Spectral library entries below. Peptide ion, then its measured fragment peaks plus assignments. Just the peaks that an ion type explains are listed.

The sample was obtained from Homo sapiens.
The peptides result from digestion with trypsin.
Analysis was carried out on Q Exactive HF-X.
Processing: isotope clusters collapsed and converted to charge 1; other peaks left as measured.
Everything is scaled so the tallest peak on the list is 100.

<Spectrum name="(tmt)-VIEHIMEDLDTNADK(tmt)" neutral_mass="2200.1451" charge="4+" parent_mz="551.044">
<Mz>104.053 110.071 187.071 189.087 198.087 199.071 201.123 216.098 217.082 217.137 229.118 230.170 233.095 245.077 245.132 261.090 301.243 329.239 376.117 376.275 442.322 473.291 489.201 491.303 543.369 562.340 571.366 659.356 676.383 680.429 690.415 708.425 760.404 793.514 821.508 952.549 1053.594 1081.592 1178.609 1196.619 1281.700 1309.704 1406.722 1424.730 1507.769</Mz>
<intensity>2.2 21.0 1.3 1.6 1.2 3.1 2.0 2.9 2.0 2.2 2.1 16.2 1.3 1.5 2.1 3.1 1.3 5.1 7.9 49.2 4.0 1.3 2.4 32.7 1.3 16.9 29.3 4.9 3.4 9.2 1.4 100.0 1.1 6.2 38.6 13.8 2.1 13.8 3.7 69.5 2.0 2.8 1.6 12.3 1.8</intensity>
<label>"immonium M" "immonium H" "int(AD)" "int(DT-CO)" "int(TN-H2O)" "int(DT-H2O)" "int(DL-CO)" "int(TN)" "int(DT)" "int(IM-CO)" "int(DL)" "tag ion" "int(ME-CO)" "int(ED)" "int(IM)" "int(ME)" "a1" "b1" "int(MED)" "y1" "b2" "y2-H2O" "int(IMED)" "y2" "a3" "y3" "b3" "y4-NH3" "y4" "a4" "b4-H2O" "b4" "y5-NH3" "a5" "b5" "b6" "a7" "b7" "b8-H2O" "b8" "a9" "b9" "b10-H2O" "b10" "b11-H2O"</label>
</Spectrum>
Estimated confidence: almost certain

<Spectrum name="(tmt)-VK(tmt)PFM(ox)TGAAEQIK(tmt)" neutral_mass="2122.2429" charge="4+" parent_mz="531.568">
<Mz>102.055 120.081 230.170 365.222 376.276 489.360 600.392 617.419 686.497 902.623 930.618 1077.655 1160.693 1171.727 1235.723 1242.763 1278.766 1306.761 1377.799</Mz>
<intensity>17.6 58.1 48.6 16.7 100.0 24.8 8.7 8.5 16.2 9.9 25.2 13.9 7.7 21.5 29.6 14.8 11.0 25.8 11.3</intensity>
<label>"immonium E" "immonium F" "tag ion" "y4-NH3++" "y1" "y2" "y3-NH3" "y3" "b2" "a4" "b4" "b5" "b6-H2O" "b7-CH4SO" "b7" "b8-CH4SO" "a8" "b8" "b9"</label>
</Spectrum>
Estimated confidence: almost certain